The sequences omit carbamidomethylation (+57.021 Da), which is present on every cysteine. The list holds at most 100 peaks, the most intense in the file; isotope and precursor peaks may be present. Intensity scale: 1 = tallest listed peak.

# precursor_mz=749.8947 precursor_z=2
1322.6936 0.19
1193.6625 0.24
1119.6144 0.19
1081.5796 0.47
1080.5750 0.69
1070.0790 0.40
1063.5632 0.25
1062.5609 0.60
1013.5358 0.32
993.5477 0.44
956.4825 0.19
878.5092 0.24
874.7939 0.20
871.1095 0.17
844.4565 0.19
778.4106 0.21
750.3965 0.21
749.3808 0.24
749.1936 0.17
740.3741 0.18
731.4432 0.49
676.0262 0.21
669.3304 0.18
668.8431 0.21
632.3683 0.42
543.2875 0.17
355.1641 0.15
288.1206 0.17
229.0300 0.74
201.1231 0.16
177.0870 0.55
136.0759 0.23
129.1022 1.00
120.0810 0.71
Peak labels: 120.0810 immonium F; 177.0870 y(2); 201.1231 internal SI; 288.1206 y(3)-H2O; 632.3683 b(6); 731.4432 b(7); 878.5092 b(8); 993.5477 b(9); 1062.5609 b(10)-H2O; 1063.5632 b(10)-H2O+i; 1080.5750 b(10); 1081.5796 b(10)+i; 1193.6625 b(11); 1322.6936 b(12)
Suggested sequence: KGSIFVVFDSIESA (confidence 99%)
Molecular formula: C69H107N15O22
Precursor error: +2.2 ppm
Intensity explained: 50%
Bond coverage: 7 of 13
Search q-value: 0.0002
Protein: Lupus La protein (SSB, P05455)
Neutral mass: 1497.775 Da
Order not fixed by the main ion series: K1-V6, S13-A14

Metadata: The origin of the sample is Homo sapiens. Sample conditions: material: frontal cortex; clinical group: Alzheimer's disease. The peptides result from digestion with Lys-N. Tandem mass spectra were obtained on Orbitrap Eclipse by means of HCD fragmentation.